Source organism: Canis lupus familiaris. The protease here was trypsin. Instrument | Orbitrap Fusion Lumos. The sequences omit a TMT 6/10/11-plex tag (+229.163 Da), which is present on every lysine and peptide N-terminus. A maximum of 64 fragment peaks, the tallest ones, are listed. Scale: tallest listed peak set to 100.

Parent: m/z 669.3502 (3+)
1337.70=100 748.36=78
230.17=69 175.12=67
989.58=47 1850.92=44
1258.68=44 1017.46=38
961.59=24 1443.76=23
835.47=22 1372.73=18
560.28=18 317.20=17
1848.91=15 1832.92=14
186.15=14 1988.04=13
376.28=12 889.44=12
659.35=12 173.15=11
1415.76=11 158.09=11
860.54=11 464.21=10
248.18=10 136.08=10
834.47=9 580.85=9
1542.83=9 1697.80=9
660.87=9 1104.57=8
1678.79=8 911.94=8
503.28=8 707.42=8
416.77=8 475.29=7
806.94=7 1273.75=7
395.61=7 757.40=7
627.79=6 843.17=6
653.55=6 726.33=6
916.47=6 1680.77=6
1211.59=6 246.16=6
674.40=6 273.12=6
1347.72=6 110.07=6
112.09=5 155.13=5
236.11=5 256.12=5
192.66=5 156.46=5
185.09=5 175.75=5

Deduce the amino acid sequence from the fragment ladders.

The precursor's neutral mass is 2005.029 Da, given m/z 669.3502 and charge 3+.

In the y series, reading runs from the C-terminus and begins at water plus a proton (19.018):
y1 175.12: +156.10 = R
y? 464.21: +289.09 = tentatively C + W, order unknown
y? 748.36: +284.15 = tentatively Q + R, order unknown
y? 1017.46: +269.10 = a gap, not read here
Mass difference, last y ion to MH+: 988.58 = a gap, not read here

Take a proton (1.007) as the start and read the b series from the N-terminus:
b1 317.20: +316.19 = S with the terminal +229.16
b2 503.28: +186.08 = W
b3 860.54: +357.26 = K(+229.16)
b4 989.58: +129.04 = E
b? 1258.68: +269.10 = a gap, not read here
b? 1372.73: +114.05 = maybe N, or G + G
b? 1443.76: +71.03 = A
b? 1542.83: +99.07 = V

Putting the steps together: SWKE[gap 269.10][gap 114.05]AV[gap 289.09]R. This is not a full sequence.

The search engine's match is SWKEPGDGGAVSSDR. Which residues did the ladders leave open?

Gap 269.10 -> PGD (269.101)
Gap 114.05 -> GG (114.043)
Gap 289.09 -> SSD (289.091)
Whole peptide: calculated 2005.027 Da, measured 2005.029.

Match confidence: very strong, 99%
Peaks accounted for: imm R-NH3 112.09; y1-NH3+ 158.09; y1+ 175.12; cleaved tag 230.17; y2-NH3+ 273.12; b1+ 317.20; y4+ 464.21; a2+ 475.29; b2+ 503.28; y8+ 748.36; b3+ 860.54; b14++ 916.47; a4+ 961.59; b4+ 989.58; y11+ 1017.46; b7+ 1258.68; b9+ 1372.73; a10+ 1415.76; b10+ 1443.76; b11+ 1542.83